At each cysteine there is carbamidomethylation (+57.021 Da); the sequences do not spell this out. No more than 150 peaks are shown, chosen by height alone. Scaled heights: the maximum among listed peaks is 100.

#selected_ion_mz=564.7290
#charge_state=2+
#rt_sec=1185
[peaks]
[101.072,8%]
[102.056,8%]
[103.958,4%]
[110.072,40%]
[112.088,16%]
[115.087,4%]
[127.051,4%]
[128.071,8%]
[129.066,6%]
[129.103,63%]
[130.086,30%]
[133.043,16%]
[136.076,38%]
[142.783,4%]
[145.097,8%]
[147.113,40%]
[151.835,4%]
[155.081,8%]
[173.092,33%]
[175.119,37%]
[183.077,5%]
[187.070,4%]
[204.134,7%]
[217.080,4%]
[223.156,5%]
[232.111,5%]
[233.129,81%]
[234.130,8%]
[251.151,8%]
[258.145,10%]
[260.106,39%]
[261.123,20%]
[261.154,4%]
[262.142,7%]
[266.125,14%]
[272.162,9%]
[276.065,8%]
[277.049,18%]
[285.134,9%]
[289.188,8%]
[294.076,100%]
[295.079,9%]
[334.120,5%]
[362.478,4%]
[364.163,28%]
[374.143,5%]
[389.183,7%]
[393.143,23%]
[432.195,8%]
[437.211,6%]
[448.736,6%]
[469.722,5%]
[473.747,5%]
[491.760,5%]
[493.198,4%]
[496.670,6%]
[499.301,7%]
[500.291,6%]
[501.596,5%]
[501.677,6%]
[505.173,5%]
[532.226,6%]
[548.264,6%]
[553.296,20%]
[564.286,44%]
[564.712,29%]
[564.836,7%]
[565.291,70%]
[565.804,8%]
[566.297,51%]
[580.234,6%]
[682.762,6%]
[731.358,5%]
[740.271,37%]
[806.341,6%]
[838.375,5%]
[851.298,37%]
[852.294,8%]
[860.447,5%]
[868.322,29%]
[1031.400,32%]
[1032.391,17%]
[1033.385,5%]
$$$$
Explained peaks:
- y1 +K, 147.113
- y2 +G, 204.134
- y3 +C, 364.163
- y5 +SE, 580.234
- y6 +C, 740.271
- y7 +Q, 868.322
- y8 +Y, 1031.400
- b2 +PY, 261.123
- b3 +Q, 389.183
- y1-H2O, 129.103
- y1-NH3, 130.086
- y7-NH3, 851.298
- a2, 233.129
- int(QCSE), 505.173
- imm Q, 101.072
- imm E, 102.056
- imm C(cam), 133.043
- imm Y, 136.076
- a2 13C, 234.130
- y7-NH3 13C, 852.294
First choice: PYQCSECGK
Confidence: 75%
Next best: PYQCDTCGK 10%; PYQCSQ(+0.98)CGK 5%
Another sequence also explains some of the peaks.
Observed mass: 1127.443 Da

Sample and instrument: Sample origin: Homo sapiens. Recorded for this sample: material: cell line; strain: IOSE7675. Cleavage enzyme: trypsin. Peptide fragmentation: HCD.